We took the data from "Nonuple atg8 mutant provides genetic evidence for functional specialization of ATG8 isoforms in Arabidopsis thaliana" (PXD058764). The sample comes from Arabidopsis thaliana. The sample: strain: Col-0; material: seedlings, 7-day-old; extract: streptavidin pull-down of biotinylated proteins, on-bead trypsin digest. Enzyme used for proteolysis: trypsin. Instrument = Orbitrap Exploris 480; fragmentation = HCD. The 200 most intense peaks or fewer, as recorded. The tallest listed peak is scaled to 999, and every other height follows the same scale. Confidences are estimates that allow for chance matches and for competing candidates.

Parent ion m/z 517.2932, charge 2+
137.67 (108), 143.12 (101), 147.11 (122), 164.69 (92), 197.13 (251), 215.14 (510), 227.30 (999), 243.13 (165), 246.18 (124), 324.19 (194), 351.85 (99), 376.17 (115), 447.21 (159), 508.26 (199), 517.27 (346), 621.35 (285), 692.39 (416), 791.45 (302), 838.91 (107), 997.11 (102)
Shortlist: {"ELVALC[Methylthio]LVK": "almost certain"}
PTMs: methylthio (MMTS) blocking on C6
Molecular formula: C46H84N10O12S2
Precursor mass error: +0.7 ppm
Cleavages seen: 6 of 8
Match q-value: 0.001
Residues the ladder does not order: E1-L2, C6-L7
Fragment ions: 147.11 (y1), 246.18 (y2), 508.26 (y4), 621.35 (y5), 692.39 (y6), 791.45 (y7), 243.13 (b2), 324.19 (b3-H2O), 215.14 (a2), 376.17 (int(LC[Methylthio]L)), 447.21 (int(ALC[Methylthio]L))